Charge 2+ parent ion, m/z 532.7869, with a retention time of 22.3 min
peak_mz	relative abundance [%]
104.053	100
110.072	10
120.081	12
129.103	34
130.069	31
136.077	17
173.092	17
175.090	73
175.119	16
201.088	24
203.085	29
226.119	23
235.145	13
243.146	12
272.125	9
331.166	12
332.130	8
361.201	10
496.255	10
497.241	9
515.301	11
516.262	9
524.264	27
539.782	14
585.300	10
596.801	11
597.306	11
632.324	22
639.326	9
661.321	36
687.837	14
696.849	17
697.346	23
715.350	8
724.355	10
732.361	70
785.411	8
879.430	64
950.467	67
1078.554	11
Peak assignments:
m/z 129.103: y1-H2O
m/z 136.077: Imm-Y
m/z 235.145: a2
m/z 524.264: precursor-NH3++
m/z 785.411: b7-H2O
First choice: YVQLGLEDK (weak)
Observed mass: 1063.559 Da
Probable co-eluting peptide: MAEANKAFAHYRW, charge 3, m/z 532.26; its peaks: b2 203.085, b3 332.130, y2 361.201, y4 661.321, y5 732.361, y6 879.430, y7 950.467, y8 1078.554

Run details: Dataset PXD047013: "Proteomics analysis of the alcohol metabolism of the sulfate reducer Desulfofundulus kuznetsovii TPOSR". The sample was prepared from Desulfofundulus sp. TPOSR. Sample conditions: strain: TPOSR (DSM 110707); genome: GCF_011393055.1; material: cells; treatment: lactate (20 mM) as electron donor; time: mid-exponential phase. The proteins had been digested by trypsin. Measured on Orbitrap Exploris 480 (HCD).